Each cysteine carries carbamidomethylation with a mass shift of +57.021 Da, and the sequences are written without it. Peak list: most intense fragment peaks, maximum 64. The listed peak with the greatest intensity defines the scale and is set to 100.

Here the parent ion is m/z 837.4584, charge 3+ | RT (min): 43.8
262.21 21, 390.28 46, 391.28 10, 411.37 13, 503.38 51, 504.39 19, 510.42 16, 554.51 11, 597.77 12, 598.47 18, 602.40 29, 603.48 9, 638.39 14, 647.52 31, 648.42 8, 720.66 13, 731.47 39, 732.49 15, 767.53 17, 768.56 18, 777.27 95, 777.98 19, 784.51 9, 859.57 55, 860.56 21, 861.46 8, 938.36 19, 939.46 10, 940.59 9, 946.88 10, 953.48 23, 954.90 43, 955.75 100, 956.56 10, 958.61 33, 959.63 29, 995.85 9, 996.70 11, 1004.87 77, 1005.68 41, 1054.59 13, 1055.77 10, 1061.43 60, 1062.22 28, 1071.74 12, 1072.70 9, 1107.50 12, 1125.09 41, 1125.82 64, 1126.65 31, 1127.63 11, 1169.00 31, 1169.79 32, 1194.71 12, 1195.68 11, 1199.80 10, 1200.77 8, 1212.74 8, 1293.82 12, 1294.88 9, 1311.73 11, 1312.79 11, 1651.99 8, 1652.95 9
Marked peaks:
mz,ion
262.21,y2
390.28,y3
391.28,y3+i
411.37,b4
503.38,y4
504.39,y4+i
510.42,b5
554.51,b11-18^2
602.40,y5
603.48,y5+i
638.39,b6
647.52,b13-18^2
720.66,b14^2 or y13-17^2
731.47,y6
732.49,y6+i
767.53,b7
777.27,b15^2
859.57,y7
860.56,y7+i
953.48,b9
954.90,b18^2
958.61,y8
995.85,b19-18^2
1004.87,b19^2
1054.59,b10
1055.77,b10+i
1061.43,b20^2
1071.74,y9
1072.70,y9+i
1125.09,b21^2
1169.00,b22^2
1194.71,b12-18
1195.68,b12-18+i
1199.80,y10
1200.77,y10+i
1212.74,b12
1311.73,b13
1312.79,b13+i
1651.99,b16
1652.95,b16+i
Ranking:
1. PTLVVQEGETASVQLVQEVLQSR: secure
Formula: C108H184N30O38; Precursor mass error: +5.8 ppm; Cleavages seen: 17 of 22; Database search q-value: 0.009; Specificity: one end was not made by the enzyme

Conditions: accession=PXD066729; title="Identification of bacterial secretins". Recorded for this sample: organism: Limnospira platensis (Arthrospira platensis); material: cell envelope. For digestion, trypsin was used. Instrument and fragmentation method: LTQ Orbitrap Elite, CID. The fragment scans are low resolution (about ±0.5 m/z).